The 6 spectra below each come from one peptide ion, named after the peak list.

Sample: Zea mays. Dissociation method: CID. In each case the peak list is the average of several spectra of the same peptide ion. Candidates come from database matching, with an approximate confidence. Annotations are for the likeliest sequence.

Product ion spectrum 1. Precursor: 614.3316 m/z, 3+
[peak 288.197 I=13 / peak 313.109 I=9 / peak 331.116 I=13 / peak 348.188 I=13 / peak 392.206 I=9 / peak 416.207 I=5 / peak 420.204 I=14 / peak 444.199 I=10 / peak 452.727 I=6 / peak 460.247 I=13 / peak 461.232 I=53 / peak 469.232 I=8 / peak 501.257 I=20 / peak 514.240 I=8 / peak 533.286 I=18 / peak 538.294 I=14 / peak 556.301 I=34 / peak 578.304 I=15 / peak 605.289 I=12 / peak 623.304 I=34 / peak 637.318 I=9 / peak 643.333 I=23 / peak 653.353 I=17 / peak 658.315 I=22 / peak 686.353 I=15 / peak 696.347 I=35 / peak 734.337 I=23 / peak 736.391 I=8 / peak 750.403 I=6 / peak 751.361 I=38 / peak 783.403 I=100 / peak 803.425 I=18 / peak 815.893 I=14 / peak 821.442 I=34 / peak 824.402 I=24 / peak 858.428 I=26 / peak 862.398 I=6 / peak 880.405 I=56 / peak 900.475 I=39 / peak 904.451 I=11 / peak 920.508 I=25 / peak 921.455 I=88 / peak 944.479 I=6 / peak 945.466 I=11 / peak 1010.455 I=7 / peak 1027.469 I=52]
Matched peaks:
* 420.204 = y4
* 533.286 = y5
* 696.347 = y6
* 824.402 = y7
* 921.455 = y8
* 461.232 = y8++
* 643.333 = y12++
* 556.301 = b6
* 653.353 = b7
* 750.403 = b8
* 821.442 = b9
* 920.508 = b10
* 538.294 = b6-H2O
* 803.425 = b9-H2O
Peptide: AIATQAPPAVPQYLSGEK, 0.99
Share of listed intensity explained: 39%

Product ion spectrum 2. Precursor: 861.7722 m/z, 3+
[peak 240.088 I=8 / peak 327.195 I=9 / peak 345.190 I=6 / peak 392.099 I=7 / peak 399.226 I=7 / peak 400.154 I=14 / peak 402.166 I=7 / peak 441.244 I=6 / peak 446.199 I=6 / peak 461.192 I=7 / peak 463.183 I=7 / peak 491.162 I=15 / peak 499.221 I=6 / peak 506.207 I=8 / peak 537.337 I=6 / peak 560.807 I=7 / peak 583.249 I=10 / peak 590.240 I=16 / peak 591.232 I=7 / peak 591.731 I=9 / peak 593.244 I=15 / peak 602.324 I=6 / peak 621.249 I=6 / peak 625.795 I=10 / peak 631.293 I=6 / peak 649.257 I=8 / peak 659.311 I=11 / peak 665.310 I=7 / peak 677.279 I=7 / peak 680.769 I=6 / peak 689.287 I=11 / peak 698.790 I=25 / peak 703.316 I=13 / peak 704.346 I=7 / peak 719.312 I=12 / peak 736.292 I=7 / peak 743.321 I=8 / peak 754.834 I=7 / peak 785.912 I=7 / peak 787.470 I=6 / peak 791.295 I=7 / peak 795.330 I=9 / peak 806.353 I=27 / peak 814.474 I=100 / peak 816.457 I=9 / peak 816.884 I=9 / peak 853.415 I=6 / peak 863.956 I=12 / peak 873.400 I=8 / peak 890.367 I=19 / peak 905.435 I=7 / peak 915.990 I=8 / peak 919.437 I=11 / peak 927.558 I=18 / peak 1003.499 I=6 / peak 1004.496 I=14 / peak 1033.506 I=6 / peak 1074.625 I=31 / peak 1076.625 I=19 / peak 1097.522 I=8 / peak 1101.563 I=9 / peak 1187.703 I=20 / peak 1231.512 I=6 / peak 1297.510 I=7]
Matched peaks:
* 814.474 = y7
* 927.558 = y8
* 1074.625 = y9
* 1187.703 = y10
* 392.099 = b3
* 491.162 = b4
* 590.240 = b5
* 677.279 = b6
* 791.295 = b8
* 890.367 = b9
* 1297.510 = b12
* 399.226 = y7-NH3++
* 327.195 = VVQ internal
* 446.199 = C(+57.02)VVS internal
Peptide: AC(+57.02)C(+57.02)VVSGGVYEN(+0.98)VLFLPVVQMLK, 0.99
Share of listed intensity explained: 37%

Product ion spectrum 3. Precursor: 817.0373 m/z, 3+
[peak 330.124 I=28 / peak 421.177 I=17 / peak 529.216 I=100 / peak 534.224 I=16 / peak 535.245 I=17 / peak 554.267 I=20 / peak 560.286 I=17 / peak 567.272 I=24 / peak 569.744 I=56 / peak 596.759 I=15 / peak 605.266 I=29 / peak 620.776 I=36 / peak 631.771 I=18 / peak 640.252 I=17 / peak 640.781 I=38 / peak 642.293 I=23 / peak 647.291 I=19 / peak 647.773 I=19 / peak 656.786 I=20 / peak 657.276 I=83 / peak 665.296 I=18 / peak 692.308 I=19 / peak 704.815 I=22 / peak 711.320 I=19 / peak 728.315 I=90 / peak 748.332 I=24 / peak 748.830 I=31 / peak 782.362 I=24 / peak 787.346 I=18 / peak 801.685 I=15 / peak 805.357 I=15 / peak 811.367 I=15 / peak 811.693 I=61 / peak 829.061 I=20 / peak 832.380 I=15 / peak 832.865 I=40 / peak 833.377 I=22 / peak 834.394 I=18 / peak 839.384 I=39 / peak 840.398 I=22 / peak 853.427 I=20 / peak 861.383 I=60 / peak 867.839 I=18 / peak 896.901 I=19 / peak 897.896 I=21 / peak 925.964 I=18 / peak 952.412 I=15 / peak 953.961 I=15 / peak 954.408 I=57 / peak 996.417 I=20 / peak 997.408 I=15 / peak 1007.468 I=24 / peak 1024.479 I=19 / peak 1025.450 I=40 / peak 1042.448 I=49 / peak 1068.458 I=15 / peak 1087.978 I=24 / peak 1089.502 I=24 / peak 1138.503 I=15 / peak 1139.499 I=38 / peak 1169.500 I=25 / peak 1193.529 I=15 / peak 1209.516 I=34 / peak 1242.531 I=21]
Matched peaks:
* 782.362 = y7
* 839.384 = y8
* 954.408 = y9
* 1169.500 = y11
* 620.776 = y12++
* 832.865 = y17++
* 861.383 = y18++
* 896.901 = y19++
* 330.124 = b3
* 529.216 = b5
* 657.276 = b6
* 728.315 = b7
* 996.417 = b10
* 1138.503 = b12
* 1209.516 = b13
* 647.291 = y13-H2O++
* 647.773 = y13-NH3++
* 952.412 = y20-NH3++
* 640.252 = b6-NH3
* 811.367 = precursor-NH3+++
* 833.377 = y17++ M+1
* 840.398 = y8 M+1
* 997.408 = b10 M+1
Peptide: AEEAQQAGPNAAAAQSN(+0.98)GTGYQASR, 0.99
Share of listed intensity explained: 46%

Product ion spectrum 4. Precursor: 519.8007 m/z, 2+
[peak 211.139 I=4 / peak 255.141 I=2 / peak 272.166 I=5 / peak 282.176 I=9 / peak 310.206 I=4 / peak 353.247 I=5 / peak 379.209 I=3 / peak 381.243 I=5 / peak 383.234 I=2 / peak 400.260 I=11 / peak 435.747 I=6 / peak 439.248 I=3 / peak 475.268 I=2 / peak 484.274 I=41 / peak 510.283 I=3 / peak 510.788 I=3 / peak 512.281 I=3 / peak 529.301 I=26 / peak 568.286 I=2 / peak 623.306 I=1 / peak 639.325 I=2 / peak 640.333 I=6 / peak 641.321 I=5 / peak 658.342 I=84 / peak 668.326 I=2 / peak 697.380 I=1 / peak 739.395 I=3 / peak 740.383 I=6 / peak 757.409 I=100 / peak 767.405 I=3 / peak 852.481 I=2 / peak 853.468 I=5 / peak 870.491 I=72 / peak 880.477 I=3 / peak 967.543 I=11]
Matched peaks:
* 272.166 = y2
* 400.260 = y3
* 529.301 = y4
* 658.342 = y5
* 757.409 = y6
* 379.209 = y6++
* 870.491 = y7
* 435.747 = y7++
* 967.543 = y8
* 484.274 = y8++
* 282.176 = b3
* 381.243 = b4
* 510.283 = b5
* 639.325 = b6
* 255.141 = y2-NH3
* 383.234 = y3-NH3
* 640.333 = y5-H2O
* 641.321 = y5-NH3
* 739.395 = y6-H2O
* 740.383 = y6-NH3
* 852.481 = y7-H2O
* 853.468 = y7-NH3
* 475.268 = y8-H2O++
* 353.247 = a4
* 510.788 = precursor-H2O++
* 211.139 = PL internal
* 310.206 = PLV internal
* 439.248 = PLVE internal
* 568.286 = PLVEE internal
Peptide: APLVEEKPR, 0.99
Share of listed intensity explained: 97%

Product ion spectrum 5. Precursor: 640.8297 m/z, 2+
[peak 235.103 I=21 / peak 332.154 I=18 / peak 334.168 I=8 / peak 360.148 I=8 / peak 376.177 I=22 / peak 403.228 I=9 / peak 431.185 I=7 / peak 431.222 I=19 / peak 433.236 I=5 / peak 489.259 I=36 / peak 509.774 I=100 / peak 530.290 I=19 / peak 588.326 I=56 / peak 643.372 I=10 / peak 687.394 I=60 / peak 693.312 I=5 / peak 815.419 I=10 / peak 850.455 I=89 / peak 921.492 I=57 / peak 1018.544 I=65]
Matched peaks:
* 376.177 = y4
* 489.259 = y5
* 588.326 = y6
* 687.394 = y7
* 850.455 = y8
* 921.492 = y9
* 1018.544 = y10
* 509.774 = y10++
* 360.148 = b3
* 431.185 = b4
* 693.312 = b6
* 235.103 = a2
* 332.154 = a3
* 334.168 = AYV internal
* 431.222 = PAYV internal
* 433.236 = AYVV internal
* 530.290 = PAYVV internal
* 643.372 = PAYVVL internal
Peptide: DFPAYVVLGDGK, 0.99
Share of listed intensity explained: 97%

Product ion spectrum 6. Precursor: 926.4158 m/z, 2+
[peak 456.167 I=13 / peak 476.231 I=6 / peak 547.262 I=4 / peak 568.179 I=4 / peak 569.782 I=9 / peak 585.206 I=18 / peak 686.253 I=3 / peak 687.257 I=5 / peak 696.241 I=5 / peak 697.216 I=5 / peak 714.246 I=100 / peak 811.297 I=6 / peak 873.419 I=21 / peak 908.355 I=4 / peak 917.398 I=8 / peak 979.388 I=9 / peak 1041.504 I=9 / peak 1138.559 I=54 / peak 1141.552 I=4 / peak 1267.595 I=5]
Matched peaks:
* 476.231 = y4
* 547.262 = y5
* 873.419 = y9
* 1041.504 = y11
* 1138.559 = y12
* 569.782 = y12++
* 1267.595 = y13
* 456.167 = b4
* 585.206 = b5
* 714.246 = b6
* 811.297 = b7
* 908.355 = b8
* 979.388 = b9
* 568.179 = b5-NH3
* 696.241 = b6-H2O
* 697.216 = b6-NH3
* 686.253 = a6
* 917.398 = precursor-H2O++
Peptide: DPDQEEPPAPASAAEAEK, 0.90
Share of listed intensity explained: 97%